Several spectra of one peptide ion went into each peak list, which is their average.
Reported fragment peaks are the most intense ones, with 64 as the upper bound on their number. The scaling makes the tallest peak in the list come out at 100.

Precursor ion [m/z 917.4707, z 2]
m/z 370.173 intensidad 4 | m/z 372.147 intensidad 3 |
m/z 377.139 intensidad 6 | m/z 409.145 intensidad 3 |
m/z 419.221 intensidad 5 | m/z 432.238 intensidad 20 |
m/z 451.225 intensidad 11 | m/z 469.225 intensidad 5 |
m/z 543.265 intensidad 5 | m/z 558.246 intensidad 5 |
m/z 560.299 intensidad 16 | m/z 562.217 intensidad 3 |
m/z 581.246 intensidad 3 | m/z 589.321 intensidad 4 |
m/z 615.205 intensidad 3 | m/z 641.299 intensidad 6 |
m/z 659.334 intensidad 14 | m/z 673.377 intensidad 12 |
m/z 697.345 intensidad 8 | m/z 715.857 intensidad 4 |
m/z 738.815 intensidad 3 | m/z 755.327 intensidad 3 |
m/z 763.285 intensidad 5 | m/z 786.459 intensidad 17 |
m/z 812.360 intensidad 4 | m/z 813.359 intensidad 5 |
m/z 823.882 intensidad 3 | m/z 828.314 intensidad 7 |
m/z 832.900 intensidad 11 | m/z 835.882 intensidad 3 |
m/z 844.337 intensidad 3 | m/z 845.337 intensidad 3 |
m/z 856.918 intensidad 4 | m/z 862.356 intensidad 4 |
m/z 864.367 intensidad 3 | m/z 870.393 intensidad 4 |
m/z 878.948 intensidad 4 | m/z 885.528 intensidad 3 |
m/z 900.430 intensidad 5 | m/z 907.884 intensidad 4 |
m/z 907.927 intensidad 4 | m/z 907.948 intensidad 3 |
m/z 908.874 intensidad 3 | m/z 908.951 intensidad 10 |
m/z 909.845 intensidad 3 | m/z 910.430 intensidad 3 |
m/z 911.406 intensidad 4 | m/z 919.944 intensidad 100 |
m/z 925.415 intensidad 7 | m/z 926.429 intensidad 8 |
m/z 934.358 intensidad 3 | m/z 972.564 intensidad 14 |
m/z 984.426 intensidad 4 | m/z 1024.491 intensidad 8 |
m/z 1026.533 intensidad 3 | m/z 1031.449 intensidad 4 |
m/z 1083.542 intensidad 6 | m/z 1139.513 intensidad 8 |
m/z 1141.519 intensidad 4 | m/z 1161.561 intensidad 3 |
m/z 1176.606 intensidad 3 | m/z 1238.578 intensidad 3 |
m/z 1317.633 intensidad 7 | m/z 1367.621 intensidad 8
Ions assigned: y4 (432.238), y5 (560.299), y6 (673.377), y7 (786.459), y8 (885.528), y9 (972.564), b3 (377.139), b5 (562.217), b7 (763.285), b8 (862.356), y5-NH3 (543.265), b8-H2O (844.337), b8-NH3 (845.337), prec-NH3²⁺ (908.951)
ID: NFDANSNVSVIIQPTSK, high
Mods: none | Chemical formula: C79H128N22O28 | Theoretical neutral mass: 1832.9268 Da | Backbone bonds with an ion: 9 of 16 | Order not shown by the fragments: N1-D3, A4-N5, S6-N7, P14-K17

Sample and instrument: Derived from Zea mays. Tandem mass spectra were obtained by CID.